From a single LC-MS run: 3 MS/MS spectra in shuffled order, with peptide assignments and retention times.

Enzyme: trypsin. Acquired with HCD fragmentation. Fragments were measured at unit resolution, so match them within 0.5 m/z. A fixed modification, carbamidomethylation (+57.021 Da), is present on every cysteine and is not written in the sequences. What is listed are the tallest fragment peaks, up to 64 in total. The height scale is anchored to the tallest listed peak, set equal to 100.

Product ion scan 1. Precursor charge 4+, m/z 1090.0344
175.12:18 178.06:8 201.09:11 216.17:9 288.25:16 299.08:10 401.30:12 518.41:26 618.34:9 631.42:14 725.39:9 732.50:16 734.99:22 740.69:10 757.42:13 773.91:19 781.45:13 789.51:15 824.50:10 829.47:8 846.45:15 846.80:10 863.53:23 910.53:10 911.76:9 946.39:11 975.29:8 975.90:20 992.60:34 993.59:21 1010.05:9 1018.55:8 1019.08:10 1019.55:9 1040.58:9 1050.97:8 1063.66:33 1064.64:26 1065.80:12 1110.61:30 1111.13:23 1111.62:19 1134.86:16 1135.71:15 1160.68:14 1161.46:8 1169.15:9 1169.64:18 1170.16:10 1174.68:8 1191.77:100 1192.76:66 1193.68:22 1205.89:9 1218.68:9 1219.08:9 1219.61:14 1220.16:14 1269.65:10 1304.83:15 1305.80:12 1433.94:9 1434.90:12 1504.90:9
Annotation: 175.12 = y1, 288.25 = y2, 518.41 = y4, 631.42 = y5, 732.50 = y6, 863.53 = y7, 992.60 = y8, 1063.66 = y9, 1191.77 = y11, 1304.83 = y12, 1433.94 = y13, 1504.90 = y14, 1111.13 = y21++, 757.42 = b6, 725.39 = b11++, 789.51 = b12++, 910.53 = b14++, 975.29 = b15++, 1169.15 = b19++, 1218.68 = b20++, 975.90 = b25+++, 1174.68 = y11-NH3, 1018.55 = b16++ or b26+++, 993.59 = y8 iso1, 1064.64 = y9 iso1, 1192.76 = y11 iso1, 1305.80 = y12 iso1
Sequence: NREELDKYWSQQIEESTTVVTSQTAEIGAAEMTLTELR
Reliability: 99%
Recorded at 102.5 min

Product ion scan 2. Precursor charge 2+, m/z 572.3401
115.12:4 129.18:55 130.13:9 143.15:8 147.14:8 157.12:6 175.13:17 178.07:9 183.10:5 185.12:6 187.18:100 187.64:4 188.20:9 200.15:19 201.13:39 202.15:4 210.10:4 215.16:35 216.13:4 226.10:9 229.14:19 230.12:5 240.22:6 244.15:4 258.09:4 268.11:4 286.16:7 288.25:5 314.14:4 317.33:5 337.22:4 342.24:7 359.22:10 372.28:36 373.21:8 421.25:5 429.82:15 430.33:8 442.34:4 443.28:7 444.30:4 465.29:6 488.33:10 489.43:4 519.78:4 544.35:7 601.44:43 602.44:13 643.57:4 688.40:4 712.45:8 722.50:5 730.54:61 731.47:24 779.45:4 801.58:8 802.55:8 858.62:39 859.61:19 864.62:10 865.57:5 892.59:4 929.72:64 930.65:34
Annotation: 175.13 = y1, 288.25 = y2, 359.22 = y3, 488.33 = y4, 601.44 = y5, 730.54 = y6, 858.62 = y7, 429.82 = y7++, 929.72 = y8, 465.29 = y8++, 215.16 = b2, 286.16 = b3, 157.12 = y1-H2O, 342.24 = y3-NH3, 712.45 = y6-H2O, 268.11 = b3-H2O, 187.18 = a2, 258.09 = a3, 489.43 = y4 iso1, 602.44 = y5 iso1, 731.47 = y6 iso1, 859.61 = y7 iso1, 930.65 = y8 iso1
Sequence: TLAKELEALR
Reliability: 99%
Recorded at 55.7 min

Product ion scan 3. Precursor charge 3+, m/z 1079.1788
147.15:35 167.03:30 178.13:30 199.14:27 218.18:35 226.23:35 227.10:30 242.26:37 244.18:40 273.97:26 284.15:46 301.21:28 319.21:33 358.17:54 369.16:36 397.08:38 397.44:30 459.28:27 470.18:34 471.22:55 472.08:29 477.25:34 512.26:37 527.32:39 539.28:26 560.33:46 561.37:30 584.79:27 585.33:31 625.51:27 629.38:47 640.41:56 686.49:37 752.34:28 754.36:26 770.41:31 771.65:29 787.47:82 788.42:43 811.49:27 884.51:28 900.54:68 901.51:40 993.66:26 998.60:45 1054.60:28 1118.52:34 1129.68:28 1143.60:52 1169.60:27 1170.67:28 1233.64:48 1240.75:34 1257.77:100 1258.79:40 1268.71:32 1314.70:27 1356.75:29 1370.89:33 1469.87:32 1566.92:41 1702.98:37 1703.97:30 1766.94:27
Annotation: 147.15 = y1, 218.18 = y2, 319.21 = y3, 1118.52 = y10, 1233.64 = y11, 1766.94 = y16, 998.60 = y27+++, 244.18 = b2, 470.18 = b4, 527.32 = b5, 640.41 = b6, 787.47 = b7, 900.54 = b8, 1143.60 = b10, 1257.77 = b11, 629.38 = b11++, 1370.89 = b12, 1469.87 = b13, 301.21 = y3-H2O, 1314.70 = y12-H2O, 226.23 = b2-H2O, 811.49 = y22-H2O+++ or y22-NH3+++, 788.42 = b7 iso1, 901.51 = b8 iso1, 1258.79 = b11 iso1
Sequence: KDPEGLFLQDNIVAEFSVDENGHMCATAK
Reliability: 90%
Recorded at 82.7 min